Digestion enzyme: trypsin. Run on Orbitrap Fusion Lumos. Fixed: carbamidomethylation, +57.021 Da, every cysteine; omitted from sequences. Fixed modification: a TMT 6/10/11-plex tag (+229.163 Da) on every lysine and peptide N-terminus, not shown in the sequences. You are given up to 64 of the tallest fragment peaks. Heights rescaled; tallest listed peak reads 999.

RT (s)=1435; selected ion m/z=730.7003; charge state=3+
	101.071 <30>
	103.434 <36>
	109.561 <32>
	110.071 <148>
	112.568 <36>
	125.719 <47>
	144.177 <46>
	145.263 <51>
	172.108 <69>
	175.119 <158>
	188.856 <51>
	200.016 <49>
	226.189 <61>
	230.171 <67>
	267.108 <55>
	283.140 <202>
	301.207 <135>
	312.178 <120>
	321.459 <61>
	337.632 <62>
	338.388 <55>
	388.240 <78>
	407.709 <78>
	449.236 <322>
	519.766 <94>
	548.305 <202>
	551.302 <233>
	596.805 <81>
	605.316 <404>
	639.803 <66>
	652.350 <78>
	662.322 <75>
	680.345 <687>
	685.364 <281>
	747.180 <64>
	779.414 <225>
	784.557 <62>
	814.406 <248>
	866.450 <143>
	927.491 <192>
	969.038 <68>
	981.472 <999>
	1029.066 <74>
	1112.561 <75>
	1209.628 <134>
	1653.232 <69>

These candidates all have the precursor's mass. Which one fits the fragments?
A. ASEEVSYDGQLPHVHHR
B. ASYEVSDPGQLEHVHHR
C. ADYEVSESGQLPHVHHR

B
The counts of b and y ions that match are 7 for A, 18 for B and 6 for C.

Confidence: 99%
Annotation:
m/z 101.071: immonium Q
m/z 110.071: immonium H
m/z 175.119: y1
m/z 230.171: cleaved tag
m/z 267.108: EH internal
m/z 283.140: PGQ internal
m/z 301.207: b1
m/z 312.178: y2
m/z 388.240: b2
m/z 407.709: y6^2
m/z 449.236: y3
m/z 519.766: y8-17^2
m/z 548.305: y4
m/z 551.302: b3
m/z 596.805: y10-17^2
m/z 605.316: y10^2
m/z 652.350: a4
m/z 662.322: PGQLEH internal
m/z 680.345: b4
m/z 685.364: y5
m/z 779.414: b5
m/z 814.406: y6
m/z 866.450: b6
m/z 927.491: y7
m/z 981.472: b7
m/z 1112.561: y9
m/z 1209.628: y10